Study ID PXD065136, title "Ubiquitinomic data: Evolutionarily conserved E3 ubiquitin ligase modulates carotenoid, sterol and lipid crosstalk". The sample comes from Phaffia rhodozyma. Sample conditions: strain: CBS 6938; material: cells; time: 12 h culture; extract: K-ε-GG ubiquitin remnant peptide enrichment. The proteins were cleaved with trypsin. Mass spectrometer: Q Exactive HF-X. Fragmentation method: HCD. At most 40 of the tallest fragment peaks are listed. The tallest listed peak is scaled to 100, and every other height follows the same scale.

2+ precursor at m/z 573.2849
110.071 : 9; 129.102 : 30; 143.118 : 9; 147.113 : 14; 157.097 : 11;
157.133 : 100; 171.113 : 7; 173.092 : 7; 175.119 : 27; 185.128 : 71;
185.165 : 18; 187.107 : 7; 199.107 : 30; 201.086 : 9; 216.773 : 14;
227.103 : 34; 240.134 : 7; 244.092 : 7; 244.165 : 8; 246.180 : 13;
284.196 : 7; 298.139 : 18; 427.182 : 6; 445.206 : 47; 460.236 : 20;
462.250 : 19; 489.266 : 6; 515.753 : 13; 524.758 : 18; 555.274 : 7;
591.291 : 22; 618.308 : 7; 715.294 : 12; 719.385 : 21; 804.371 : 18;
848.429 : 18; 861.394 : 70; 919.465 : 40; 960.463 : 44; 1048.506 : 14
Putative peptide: PEAEKEGMVR
How sure: 0.99
PTMs: none; Molecular formula: C47H80N14O17S; Calculated mass: 1144.5547 Da; Explained intensity: 36%; Bonds covered: 7 of 9; Protein: 2-methoxy-6-polyprenyl-1,4-benzoquinol methylase, mitochondrial (COQ5, A0A0F7SMK3); Residues: 74-83; Taxon: Phaffia rhodozyma; Order taken from the database: G7-V9
Labelled peaks: y1 175.119; y4 462.250; y5 591.291; y6 719.385; y7 848.429; y8 919.465; y8²⁺ 460.236; y9 1048.506; y9²⁺ 524.758; b2 227.103; b3 298.139; b4 427.182; b5 555.274; y9-H2O²⁺ 515.753; a2 199.107